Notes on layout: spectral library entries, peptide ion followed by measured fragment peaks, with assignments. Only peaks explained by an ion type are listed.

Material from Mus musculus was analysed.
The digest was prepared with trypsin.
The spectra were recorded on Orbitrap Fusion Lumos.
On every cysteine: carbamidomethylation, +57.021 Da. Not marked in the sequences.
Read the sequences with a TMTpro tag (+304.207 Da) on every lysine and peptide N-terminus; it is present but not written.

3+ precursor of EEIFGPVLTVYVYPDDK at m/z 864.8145
  mz = 120.081 | intensity = 256 | ann = F immonium
  mz = 136.076 | intensity = 216 | ann = Y immonium
  mz = 305.215 | intensity = 181 | ann = tag ion
  mz = 434.254 | intensity = 227 | ann = b1+
  mz = 451.325 | intensity = 188 | ann = y1+
  mz = 563.299 | intensity = 267 | ann = b2+
  mz = 676.385 | intensity = 454 | ann = b3+
  mz = 778.427 | intensity = 440 | ann = y4+
  mz = 823.459 | intensity = 424 | ann = b4+
  mz = 880.477 | intensity = 1000 | ann = b5+
  mz = 1076.604 | intensity = 278 | ann = b7+
Confidence: 0.99

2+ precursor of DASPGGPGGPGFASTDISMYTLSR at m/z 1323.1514
  mz = 175.120 | intensity = 242 | ann = y1+
  mz = 212.105 | intensity = 102 | ann = internal PGG
  mz = 262.155 | intensity = 118 | ann = y2+
  mz = 305.216 | intensity = 146 | ann = tag ion
  mz = 420.244 | intensity = 924 | ann = b1+
  mz = 476.285 | intensity = 155 | ann = y4+
  mz = 491.281 | intensity = 594 | ann = b2+
  mz = 550.319 | intensity = 342 | ann = a3+
  mz = 560.301 | intensity = 116 | ann = b3-H2O+
  mz = 578.313 | intensity = 1000 | ann = b3+
  mz = 639.347 | intensity = 167 | ann = y5+
  mz = 732.387 | intensity = 245 | ann = b5+
  mz = 789.409 | intensity = 292 | ann = b6+
  mz = 857.427 | intensity = 185 | ann = y7+
  mz = 943.484 | intensity = 190 | ann = b8+
  mz = 970.508 | intensity = 781 | ann = y8+
  mz = 1000.502 | intensity = 112 | ann = b9+
  mz = 1085.537 | intensity = 135 | ann = y9+
  mz = 1273.615 | intensity = 128 | ann = y11+
  mz = 1344.656 | intensity = 201 | ann = y12+
Confidence: 0.99

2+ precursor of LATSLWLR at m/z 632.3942
  mz = 112.087 | intensity = 97 | ann = R-NH3 immonium
  mz = 158.093 | intensity = 133 | ann = y1-NH3+
  mz = 159.092 | intensity = 651 | ann = W immonium
  mz = 175.120 | intensity = 1000 | ann = y1+
  mz = 271.178 | intensity = 146 | ann = y2-NH3+
  mz = 288.204 | intensity = 98 | ann = y2+
  mz = 305.215 | intensity = 153 | ann = tag ion
  mz = 390.306 | intensity = 124 | ann = a1+
  mz = 418.301 | intensity = 286 | ann = b1+
  mz = 457.256 | intensity = 132 | ann = y3-NH3+
  mz = 474.285 | intensity = 113 | ann = y3+
  mz = 489.338 | intensity = 136 | ann = b2+
  mz = 572.376 | intensity = 57 | ann = b3-H2O+
  mz = 587.364 | intensity = 66 | ann = y4+
  mz = 590.382 | intensity = 135 | ann = b3+
  mz = 659.404 | intensity = 233 | ann = b4-H2O+
  mz = 674.400 | intensity = 101 | ann = y5+
  mz = 677.416 | intensity = 397 | ann = b4+
  mz = 758.427 | intensity = 46 | ann = y6-NH3+
  mz = 762.503 | intensity = 129 | ann = a5+
  mz = 772.495 | intensity = 178 | ann = b5-H2O+
  mz = 775.448 | intensity = 77 | ann = y6+
  mz = 790.505 | intensity = 382 | ann = b5+
  mz = 828.489 | intensity = 52 | ann = y7-H2O+
  mz = 846.482 | intensity = 274 | ann = y7+
  mz = 948.587 | intensity = 76 | ann = a6+
  mz = 976.587 | intensity = 76 | ann = b6+
Confidence: 0.99

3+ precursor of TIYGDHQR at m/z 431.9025
  mz = 110.072 | intensity = 407 | ann = H immonium
  mz = 112.088 | intensity = 27 | ann = R-NH3 immonium
  mz = 136.076 | intensity = 1000 | ann = Y immonium
  mz = 158.094 | intensity = 24 | ann = y1-NH3+
  mz = 175.120 | intensity = 240 | ann = y1+
  mz = 220.623 | intensity = 120 | ann = y3++
  mz = 253.095 | intensity = 40 | ann = internal DH
  mz = 266.127 | intensity = 52 | ann = internal HQ
  mz = 269.131 | intensity = 28 | ann = y4-H2O++
  mz = 278.137 | intensity = 20 | ann = y4++
  mz = 286.153 | intensity = 61 | ann = y2-NH3+
  mz = 303.180 | intensity = 98 | ann = y2+
  mz = 305.216 | intensity = 126 | ann = tag ion
  mz = 306.648 | intensity = 29 | ann = y5++
  mz = 310.116 | intensity = 48 | ann = internal GDH
  mz = 378.270 | intensity = 122 | ann = a1+
  mz = 388.184 | intensity = 27 | ann = y6++
  mz = 406.264 | intensity = 688 | ann = b1+
  mz = 423.212 | intensity = 52 | ann = y3-NH3+
  mz = 438.176 | intensity = 29 | ann = internal GDHQ
  mz = 440.238 | intensity = 423 | ann = y3+
  mz = 491.355 | intensity = 68 | ann = a2+
  mz = 501.339 | intensity = 57 | ann = b2-H2O+
  mz = 519.350 | intensity = 232 | ann = b2+
  mz = 555.266 | intensity = 40 | ann = y4+
  mz = 594.281 | intensity = 39 | ann = y5-H2O+
  mz = 595.263 | intensity = 31 | ann = y5-NH3+
  mz = 612.287 | intensity = 292 | ann = y5+
  mz = 757.340 | intensity = 26 | ann = y6-H2O+
  mz = 758.327 | intensity = 45 | ann = y6-NH3+
  mz = 775.352 | intensity = 169 | ann = y6+
  mz = 854.460 | intensity = 34 | ann = b5+
Confidence: 0.99